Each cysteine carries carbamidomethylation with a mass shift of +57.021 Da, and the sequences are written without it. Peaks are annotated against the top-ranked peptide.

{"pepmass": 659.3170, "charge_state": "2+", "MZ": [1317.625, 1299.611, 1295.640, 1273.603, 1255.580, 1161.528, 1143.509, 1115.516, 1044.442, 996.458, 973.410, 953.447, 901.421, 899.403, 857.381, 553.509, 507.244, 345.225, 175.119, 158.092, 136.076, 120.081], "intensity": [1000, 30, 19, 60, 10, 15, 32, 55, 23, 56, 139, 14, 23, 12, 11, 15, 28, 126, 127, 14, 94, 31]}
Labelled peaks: 120.081 imm(F) | 136.076 imm(Y) | 158.092 y1-NH3 | 175.119 y1 | 345.225 y3 | 973.410 b8 | 1044.442 b9 | 1115.516 a10 | 1143.509 b10 | 1317.625 precursor
Hits: {"(fo)-FAPGYFFDAVR": "15%", "AMCPMHRKMR": "10%", "anything else": "75%"}
Observed mass: 1316.619 Da

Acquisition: The sample derives from Sordaria macrospora. Conditions of this sample: material: mycelium; medium: biomalt maize medium (BMM), liquid; time: 3 days growth; extract: anti-TagRFP-T pulldown, in-gel tryptic digest. Protein cleavage by trypsin. Measurements were performed with Q Exactive HF as the instrument. Where isotope peaks gave a fragment's charge, it was converted to its singly charged m/z.